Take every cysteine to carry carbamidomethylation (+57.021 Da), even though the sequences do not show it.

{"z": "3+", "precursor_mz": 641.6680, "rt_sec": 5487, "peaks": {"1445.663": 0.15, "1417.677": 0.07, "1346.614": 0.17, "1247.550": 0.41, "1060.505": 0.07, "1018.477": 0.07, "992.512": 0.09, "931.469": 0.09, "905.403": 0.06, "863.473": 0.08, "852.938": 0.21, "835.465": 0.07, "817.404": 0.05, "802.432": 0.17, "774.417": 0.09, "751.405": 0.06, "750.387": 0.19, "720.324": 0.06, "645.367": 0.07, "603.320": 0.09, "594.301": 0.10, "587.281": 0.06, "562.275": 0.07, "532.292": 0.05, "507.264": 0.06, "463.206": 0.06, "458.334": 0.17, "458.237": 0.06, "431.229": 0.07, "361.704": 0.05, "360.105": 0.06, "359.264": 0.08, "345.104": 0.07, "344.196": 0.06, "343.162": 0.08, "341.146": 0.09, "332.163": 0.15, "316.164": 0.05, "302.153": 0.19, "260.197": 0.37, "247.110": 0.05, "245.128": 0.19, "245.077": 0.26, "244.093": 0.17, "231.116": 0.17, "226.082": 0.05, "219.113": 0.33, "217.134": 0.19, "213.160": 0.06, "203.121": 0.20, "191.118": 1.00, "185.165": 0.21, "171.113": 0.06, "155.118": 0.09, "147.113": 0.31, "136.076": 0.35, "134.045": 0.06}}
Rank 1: AFLDRFIEEDNDVVIK (confident)
Calculated mass: 1921.9785 Da
Cleavages seen: 10 of 15
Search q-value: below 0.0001
Source protein: Protein translocase subunit SecA (secA, Q8DSF0)
Observed mass: 1921.982 Da
Order not fixed by the main ion series: A1-F2, L3-R5, D10-D12
Identified fragments: y1 147.113 | internal VI-CO 185.165 | a2 191.118 | internal VI 213.160 | b2 219.113 | internal ED 245.077 | y2 260.197 | internal DND 345.104 | y3 359.264 | y4 458.334 | b5 603.320 | b6 750.387 | y7 802.432 | y14^2+ 852.938 | b7 863.473 | y8 931.469 | b8 992.512 | y9 1060.505

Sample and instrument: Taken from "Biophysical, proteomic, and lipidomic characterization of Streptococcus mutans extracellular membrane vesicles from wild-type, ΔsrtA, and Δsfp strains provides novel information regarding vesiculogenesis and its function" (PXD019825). The sample was obtained from Streptococcus mutans serotype C. Recorded for this sample: material: cytoplasmic membrane; medium: Terleckyj defined medium; genotype: sfp deletion. Digestion protease: trypsin. Which instrument? Q Exactive HF.